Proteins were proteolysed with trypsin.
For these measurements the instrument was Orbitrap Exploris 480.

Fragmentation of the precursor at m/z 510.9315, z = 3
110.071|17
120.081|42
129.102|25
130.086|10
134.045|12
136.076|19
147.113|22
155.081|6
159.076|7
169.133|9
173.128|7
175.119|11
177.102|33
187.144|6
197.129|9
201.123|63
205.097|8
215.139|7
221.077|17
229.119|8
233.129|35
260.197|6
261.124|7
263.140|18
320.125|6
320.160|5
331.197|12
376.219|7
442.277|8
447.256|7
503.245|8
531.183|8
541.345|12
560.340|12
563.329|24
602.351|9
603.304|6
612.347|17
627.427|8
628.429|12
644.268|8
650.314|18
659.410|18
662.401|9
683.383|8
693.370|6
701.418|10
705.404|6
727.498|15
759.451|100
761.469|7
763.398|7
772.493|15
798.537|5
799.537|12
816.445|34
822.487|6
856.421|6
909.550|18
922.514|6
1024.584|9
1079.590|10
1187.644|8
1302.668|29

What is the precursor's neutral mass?
1529.773 Da, found by subtracting 1.00728 from the m/z and multiplying the difference by 3.

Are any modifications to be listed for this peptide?
No modifications to list.

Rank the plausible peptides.
DLDYDHLVLATGAK
Confidence: 0.99

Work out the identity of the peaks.
110.071 = imm H, 129.102 = y1-H2O, 130.086 = y1-NH3, 136.076 = imm Y, 147.113 = y1, 201.123 = a2, 229.119 = b2, 376.219 = y4, 447.256 = y5, 531.183 = int(DYDH), 560.340 = y6, 659.410 = y7, 772.493 = y8, 909.550 = y9, 1024.584 = y10, 1187.644 = y11, 1302.668 = y12

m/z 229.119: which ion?
The peak at m/z 229.119 is b2: the first 2 residues (DL), charge 1+.